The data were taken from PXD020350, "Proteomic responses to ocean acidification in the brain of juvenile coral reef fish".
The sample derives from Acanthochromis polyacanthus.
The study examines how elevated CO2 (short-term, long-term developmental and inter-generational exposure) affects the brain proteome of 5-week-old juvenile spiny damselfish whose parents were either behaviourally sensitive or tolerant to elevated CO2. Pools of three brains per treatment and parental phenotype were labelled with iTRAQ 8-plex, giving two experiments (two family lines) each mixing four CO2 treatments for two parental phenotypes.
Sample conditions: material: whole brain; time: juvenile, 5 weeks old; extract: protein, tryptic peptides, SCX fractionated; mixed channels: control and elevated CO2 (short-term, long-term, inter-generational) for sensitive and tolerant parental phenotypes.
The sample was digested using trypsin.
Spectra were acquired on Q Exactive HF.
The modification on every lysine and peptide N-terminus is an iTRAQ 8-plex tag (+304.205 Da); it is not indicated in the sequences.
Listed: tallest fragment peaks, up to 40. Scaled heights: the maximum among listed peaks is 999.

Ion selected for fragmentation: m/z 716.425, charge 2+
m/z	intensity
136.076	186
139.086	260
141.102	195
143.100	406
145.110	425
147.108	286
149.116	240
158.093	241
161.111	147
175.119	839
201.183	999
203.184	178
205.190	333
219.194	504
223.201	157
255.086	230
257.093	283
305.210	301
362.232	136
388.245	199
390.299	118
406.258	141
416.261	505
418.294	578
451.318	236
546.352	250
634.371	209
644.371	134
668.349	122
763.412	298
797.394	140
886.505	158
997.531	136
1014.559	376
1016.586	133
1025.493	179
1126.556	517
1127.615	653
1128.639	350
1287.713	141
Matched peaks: 158.093 y1-NH3, 175.119 y1, 305.210 cleaved tag, 390.299 a1, 416.261 y3, 418.294 b1, 546.352 b2, 644.371 y5, 886.505 y7, 997.531 y8-NH3, 1014.559 y8, 1016.586 b6, 1127.615 b7-NH3
Rank 1: IQLELDQLR
Conf.: 0.99
Runners-up: none found
Formula: C56[13C]7H110N17[15N]O19 | Theoretical neutral mass: 1430.8400 Da | Matched intensity: 37% | Precursor neutral mass: 1430.835 Da | Residues whose order the peaks leave open: L3-E4, L5-D6, Q7-L8